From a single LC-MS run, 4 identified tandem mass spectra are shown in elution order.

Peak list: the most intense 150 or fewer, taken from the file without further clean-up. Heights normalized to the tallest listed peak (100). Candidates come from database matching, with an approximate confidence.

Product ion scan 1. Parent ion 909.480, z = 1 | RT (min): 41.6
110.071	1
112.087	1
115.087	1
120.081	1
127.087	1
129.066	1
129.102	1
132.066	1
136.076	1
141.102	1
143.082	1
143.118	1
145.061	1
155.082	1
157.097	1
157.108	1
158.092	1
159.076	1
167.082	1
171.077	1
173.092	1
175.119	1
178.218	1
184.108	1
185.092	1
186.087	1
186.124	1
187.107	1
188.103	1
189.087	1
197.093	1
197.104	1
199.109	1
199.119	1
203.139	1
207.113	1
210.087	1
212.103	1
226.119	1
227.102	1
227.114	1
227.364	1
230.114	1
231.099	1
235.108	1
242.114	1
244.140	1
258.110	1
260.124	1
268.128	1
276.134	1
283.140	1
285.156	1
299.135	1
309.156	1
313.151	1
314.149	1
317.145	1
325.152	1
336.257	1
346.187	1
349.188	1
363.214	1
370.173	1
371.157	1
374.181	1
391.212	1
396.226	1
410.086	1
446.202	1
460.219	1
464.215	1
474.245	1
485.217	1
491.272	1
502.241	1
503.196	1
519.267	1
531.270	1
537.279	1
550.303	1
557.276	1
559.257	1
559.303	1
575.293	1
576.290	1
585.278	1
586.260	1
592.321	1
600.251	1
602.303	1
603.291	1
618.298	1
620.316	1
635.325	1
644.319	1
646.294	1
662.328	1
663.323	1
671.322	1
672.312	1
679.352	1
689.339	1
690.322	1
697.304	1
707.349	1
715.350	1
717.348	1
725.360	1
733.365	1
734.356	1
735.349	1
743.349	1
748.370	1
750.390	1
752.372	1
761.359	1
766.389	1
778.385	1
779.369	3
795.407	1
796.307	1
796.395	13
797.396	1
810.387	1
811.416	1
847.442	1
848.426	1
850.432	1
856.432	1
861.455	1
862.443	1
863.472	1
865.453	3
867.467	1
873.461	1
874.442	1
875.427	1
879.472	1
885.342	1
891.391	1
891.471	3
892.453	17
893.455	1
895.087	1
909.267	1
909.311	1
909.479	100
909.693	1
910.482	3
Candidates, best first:
- RSFQTSAI 99%
Fragment ions:
| m/z | ion |
|---|---|
| 112.087 | imm R-NH3 |
| 120.081 | imm F |
| 203.139 | y2 |
| 242.114 | int(TSA-H2O) |
| 244.140 | b2 |
| 260.124 | int(TSA) |
| 299.135 | int(QTS-H2O) |
| 317.145 | int(QTS) |
| 363.214 | a3 |
| 391.212 | b3 |
| 464.215 | int(SFQT) |
| 491.272 | a4 |
| 502.241 | b4-NH3 |
| 519.267 | b4 |
| 592.321 | a5 |
| 602.303 | b5-H2O |
| 603.291 | b5-NH3 |
| 620.316 | b5 |
| 679.352 | a6 |
| 689.339 | b6-H2O |
| 690.322 | b6-NH3 |
| 707.349 | b6 |
| 750.390 | a7 |
| 761.359 | b7-NH3 |
| 778.385 | b7 |
| 891.471 | precursor-H2O |
| 892.453 | precursor-NH3 |
| 893.455 | precursor-NH3 isotope |
| 909.479 | precursor |
| 910.482 | precursor isotope |

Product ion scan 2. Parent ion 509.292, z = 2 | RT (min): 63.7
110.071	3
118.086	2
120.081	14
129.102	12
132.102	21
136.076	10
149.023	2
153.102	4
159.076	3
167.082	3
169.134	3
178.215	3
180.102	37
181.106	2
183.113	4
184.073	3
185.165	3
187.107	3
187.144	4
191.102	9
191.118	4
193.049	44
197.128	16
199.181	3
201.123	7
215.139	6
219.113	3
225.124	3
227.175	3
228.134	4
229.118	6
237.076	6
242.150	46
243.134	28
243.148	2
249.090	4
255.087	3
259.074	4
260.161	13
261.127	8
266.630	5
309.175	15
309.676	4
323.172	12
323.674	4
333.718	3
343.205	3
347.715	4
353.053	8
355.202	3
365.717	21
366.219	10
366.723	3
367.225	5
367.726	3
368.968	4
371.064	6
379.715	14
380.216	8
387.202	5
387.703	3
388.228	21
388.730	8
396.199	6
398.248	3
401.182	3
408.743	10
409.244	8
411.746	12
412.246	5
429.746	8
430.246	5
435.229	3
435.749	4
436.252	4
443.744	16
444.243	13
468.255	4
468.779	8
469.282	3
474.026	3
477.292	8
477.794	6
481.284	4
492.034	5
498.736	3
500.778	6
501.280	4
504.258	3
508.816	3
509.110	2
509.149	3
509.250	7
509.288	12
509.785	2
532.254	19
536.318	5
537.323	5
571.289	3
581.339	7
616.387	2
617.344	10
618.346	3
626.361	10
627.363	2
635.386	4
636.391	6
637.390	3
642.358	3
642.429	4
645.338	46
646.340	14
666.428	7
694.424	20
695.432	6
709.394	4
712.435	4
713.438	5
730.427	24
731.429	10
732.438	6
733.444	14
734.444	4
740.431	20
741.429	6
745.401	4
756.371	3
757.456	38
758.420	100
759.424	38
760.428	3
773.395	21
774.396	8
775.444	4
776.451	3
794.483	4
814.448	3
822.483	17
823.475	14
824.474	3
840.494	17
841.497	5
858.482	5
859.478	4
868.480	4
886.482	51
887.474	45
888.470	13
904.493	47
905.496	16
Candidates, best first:
- IM[Oxidation]DRILQI 99%
Fragment ions:
| m/z | ion |
|---|---|
| 132.102 | y1 |
| 197.128 | b2-CH4SO |
| 199.181 | int(IL-CO) |
| 227.175 | int(IL) |
| 242.150 | y2-H2O |
| 243.134 | y2-NH3 |
| 260.161 | y2 |
| 261.127 | b2 |
| 266.630 | b4++ |
| 323.172 | b5++ |
| 323.674 | b5++ isotope |
| 379.715 | b6++ |
| 380.216 | b6++ isotope |
| 435.229 | b7-NH3++ |
| 443.744 | b7++ |
| 444.243 | b7++ isotope |
| 468.255 | b4-CH4SO |
| 477.292 | precursor-CH4SO++ |
| 477.794 | precursor-CH4SO++ isotope |
| 500.778 | precursor-NH3++ |
| 501.280 | precursor-NH3++ isotope |
| 504.258 | a4 |
| 509.288 | precursor++ |
| 509.785 | precursor++ isotope |
| 532.254 | b4 |
| 581.339 | b5-CH4SO |
| 617.344 | a5 |
| 618.346 | a5 isotope |
| 642.429 | y5 |
| 645.338 | b5 |
| 646.340 | b5 isotope |
| 694.424 | b6-CH4SO |
| 695.432 | b6-CH4SO isotope |
| 730.427 | a6 |
| 731.429 | a6 isotope |
| 732.438 | a6 2nd isotope |
| 740.431 | y6-NH3 |
| 741.429 | y6-NH3 isotope |
| 757.456 | y6 |
| 758.420 | b6 |
| 759.424 | b6 isotope |
| 760.428 | b6 2nd isotope |
| 822.483 | b7-CH4SO |
| 840.494 | y7-CH4SO |
| 841.497 | y7-CH4SO isotope |
| 858.482 | a7 |
| 859.478 | a7 isotope |
| 886.482 | b7 |
| 904.493 | y7 |
| 905.496 | y7 isotope |

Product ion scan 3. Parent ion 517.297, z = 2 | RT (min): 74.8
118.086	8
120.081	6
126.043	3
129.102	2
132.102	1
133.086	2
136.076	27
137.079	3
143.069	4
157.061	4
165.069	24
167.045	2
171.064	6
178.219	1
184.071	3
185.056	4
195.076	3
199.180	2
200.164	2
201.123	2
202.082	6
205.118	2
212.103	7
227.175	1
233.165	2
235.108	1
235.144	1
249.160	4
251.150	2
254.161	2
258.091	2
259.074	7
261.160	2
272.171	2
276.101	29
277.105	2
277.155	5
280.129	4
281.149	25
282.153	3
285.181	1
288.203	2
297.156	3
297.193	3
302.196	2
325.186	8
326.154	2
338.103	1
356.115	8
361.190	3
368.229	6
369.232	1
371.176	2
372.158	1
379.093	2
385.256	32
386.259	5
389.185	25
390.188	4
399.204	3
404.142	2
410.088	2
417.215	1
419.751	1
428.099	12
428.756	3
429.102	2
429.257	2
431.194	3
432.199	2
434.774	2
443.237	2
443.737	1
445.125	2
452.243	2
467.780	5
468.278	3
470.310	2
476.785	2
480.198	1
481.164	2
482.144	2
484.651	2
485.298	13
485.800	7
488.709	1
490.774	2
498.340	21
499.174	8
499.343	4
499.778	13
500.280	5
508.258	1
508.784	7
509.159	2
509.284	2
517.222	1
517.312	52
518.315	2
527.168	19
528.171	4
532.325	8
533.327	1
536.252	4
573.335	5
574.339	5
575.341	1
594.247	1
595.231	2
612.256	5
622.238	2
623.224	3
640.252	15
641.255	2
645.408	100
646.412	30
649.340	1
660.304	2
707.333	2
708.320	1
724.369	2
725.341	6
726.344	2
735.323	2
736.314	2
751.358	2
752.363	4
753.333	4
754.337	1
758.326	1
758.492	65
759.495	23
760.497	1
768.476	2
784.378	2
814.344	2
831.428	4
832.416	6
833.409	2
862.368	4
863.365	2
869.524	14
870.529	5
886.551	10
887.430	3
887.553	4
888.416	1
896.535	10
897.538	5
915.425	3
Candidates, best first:
- M[Oxidation]QIFLPRI 99%
Fragment ions:
| m/z | ion |
|---|---|
| 120.081 | imm F |
| 132.102 | y1 |
| 212.103 | b2-CH4SO |
| 233.165 | int(IF-CO) |
| 254.161 | int(PR) |
| 258.091 | b2-H2O |
| 259.074 | b2-NH3 |
| 261.160 | int(IF) |
| 276.101 | b2 |
| 277.105 | b2 isotope |
| 288.203 | y2 |
| 325.186 | b3-CH4SO |
| 361.190 | a3 |
| 368.229 | y3-NH3 |
| 369.232 | y3-NH3 isotope |
| 371.176 | b3-H2O |
| 372.158 | b3-NH3 |
| 385.256 | y3 |
| 386.259 | y3 isotope |
| 389.185 | b3 |
| 390.188 | b3 isotope |
| 443.237 | b7-NH3++ |
| 443.737 | b7-NH3++ isotope |
| 485.298 | precursor-CH4SO++ |
| 485.800 | precursor-CH4SO++ isotope |
| 498.340 | y4 |
| 499.343 | y4 isotope |
| 508.258 | a4 |
| 508.784 | precursor-NH3++ |
| 509.284 | precursor-NH3++ isotope |
| 536.252 | b4 |
| 645.408 | y5 |
| 646.412 | y5 isotope |
| 649.340 | b5 |
| 758.492 | y6 |
| 759.495 | y6 isotope |
| 760.497 | y6 2nd isotope |
| 869.524 | y7-NH3 |
| 870.529 | y7-NH3 isotope |
| 886.551 | y7 |
| 887.553 | y7 isotope |

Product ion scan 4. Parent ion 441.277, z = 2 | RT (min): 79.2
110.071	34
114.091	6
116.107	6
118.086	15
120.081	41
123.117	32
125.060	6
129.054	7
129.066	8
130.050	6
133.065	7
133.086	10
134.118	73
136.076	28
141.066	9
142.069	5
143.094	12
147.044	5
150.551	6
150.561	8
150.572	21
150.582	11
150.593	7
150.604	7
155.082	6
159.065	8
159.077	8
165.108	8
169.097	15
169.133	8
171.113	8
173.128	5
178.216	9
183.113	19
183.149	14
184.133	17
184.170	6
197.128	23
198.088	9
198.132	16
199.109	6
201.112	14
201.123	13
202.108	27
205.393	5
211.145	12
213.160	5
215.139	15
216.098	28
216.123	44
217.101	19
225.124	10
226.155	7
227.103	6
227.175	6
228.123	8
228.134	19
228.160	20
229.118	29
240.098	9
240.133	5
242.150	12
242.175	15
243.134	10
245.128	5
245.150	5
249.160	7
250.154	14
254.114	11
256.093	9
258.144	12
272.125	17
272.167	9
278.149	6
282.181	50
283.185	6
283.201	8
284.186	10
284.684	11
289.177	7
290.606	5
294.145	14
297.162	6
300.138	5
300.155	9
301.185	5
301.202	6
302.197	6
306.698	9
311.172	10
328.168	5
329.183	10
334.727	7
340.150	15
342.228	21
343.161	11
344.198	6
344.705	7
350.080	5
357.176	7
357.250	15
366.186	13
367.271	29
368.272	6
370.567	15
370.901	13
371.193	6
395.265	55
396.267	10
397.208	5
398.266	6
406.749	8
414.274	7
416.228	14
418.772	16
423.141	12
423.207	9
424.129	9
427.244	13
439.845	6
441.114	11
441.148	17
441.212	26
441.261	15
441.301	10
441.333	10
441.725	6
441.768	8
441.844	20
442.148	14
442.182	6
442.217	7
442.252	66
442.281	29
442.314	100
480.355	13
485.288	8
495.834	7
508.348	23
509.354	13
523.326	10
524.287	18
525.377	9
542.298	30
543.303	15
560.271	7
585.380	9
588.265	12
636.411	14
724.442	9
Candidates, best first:
- LPAILQQV 90%
Fragment ions:
| m/z | ion |
|---|---|
| 118.086 | y1 |
| 183.149 | a2 |
| 211.145 | b2 |
| 228.134 | y2-H2O |
| 229.118 | y2-NH3 |
| 282.181 | b3 |
| 283.185 | b3 isotope |
| 357.176 | y3-NH3 |
| 367.271 | a4 |
| 368.272 | a4 isotope |
| 395.265 | b4 |
| 396.267 | b4 isotope |
| 480.355 | a5 |
| 508.348 | b5 |
| 509.354 | b5 isotope |
| 636.411 | b6 |

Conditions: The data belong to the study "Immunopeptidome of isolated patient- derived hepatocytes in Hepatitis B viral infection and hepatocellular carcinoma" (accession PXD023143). Species of origin: Homo sapiens. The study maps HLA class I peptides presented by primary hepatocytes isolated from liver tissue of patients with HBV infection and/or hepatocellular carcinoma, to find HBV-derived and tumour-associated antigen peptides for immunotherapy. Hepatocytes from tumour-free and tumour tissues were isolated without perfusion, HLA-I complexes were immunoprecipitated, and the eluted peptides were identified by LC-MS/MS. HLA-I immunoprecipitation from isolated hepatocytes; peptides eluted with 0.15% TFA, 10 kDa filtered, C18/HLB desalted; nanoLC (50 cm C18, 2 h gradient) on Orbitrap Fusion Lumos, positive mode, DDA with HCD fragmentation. Keep in mind that nobody digested this sample with a protease before measuring it. Data were collected with HCD fragmentation on Orbitrap Fusion Lumos.